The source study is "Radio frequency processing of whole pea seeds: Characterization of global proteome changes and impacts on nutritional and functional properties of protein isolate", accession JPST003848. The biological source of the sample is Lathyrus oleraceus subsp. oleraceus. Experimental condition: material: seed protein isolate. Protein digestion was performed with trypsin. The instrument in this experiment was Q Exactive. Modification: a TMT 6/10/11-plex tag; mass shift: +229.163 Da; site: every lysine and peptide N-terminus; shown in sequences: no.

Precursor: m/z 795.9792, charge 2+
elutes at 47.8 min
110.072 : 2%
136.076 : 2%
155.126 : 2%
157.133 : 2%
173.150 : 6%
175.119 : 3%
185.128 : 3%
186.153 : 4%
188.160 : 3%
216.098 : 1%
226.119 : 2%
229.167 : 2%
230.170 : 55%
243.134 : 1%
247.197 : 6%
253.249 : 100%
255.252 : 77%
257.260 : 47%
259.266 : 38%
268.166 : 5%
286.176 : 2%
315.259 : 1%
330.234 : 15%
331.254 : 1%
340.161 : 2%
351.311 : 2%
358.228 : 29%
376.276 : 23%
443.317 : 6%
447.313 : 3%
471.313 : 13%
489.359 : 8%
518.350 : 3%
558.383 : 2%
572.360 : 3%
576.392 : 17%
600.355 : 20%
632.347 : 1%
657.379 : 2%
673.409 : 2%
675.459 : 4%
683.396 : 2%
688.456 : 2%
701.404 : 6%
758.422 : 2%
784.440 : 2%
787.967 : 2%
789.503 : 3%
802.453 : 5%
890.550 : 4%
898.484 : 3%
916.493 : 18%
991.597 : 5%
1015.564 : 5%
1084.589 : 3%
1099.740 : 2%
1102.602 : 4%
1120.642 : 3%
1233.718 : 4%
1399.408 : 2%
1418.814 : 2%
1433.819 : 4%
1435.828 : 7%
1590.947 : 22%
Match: QLETTNVSLK (confident)
Modified residues: only the fixed ones | Precursor mass error: +2.8 ppm | Explained intensity: 45% | Backbone bonds with an ion: 9 of 9 | Organism: Pisum sativum | Measured neutral mass: 1589.944 Da
Fragment assignments: y1+ 376.276, y2+ 489.359, y3+ 576.392, y4+ 675.459, y5+ 789.503, y6+ 890.550, y7+ 991.597, y8+ 1120.642, y9+ 1233.718, b1+ 358.228, b2+ 471.313, b3+ 600.355, b4+ 701.404, b5+ 802.453, b6+ 916.493, b7+ 1015.564, b8+ 1102.602, y3-H2O+ 558.383, b4-H2O+ 683.396, b5-H2O+ 784.440, b6-H2O+ 898.484, b8-H2O+ 1084.589, a1+ 330.234, a2+ 443.317, a3+ 572.360, a4+ 673.409, precursor+ 1590.947, cleaved tag 230.170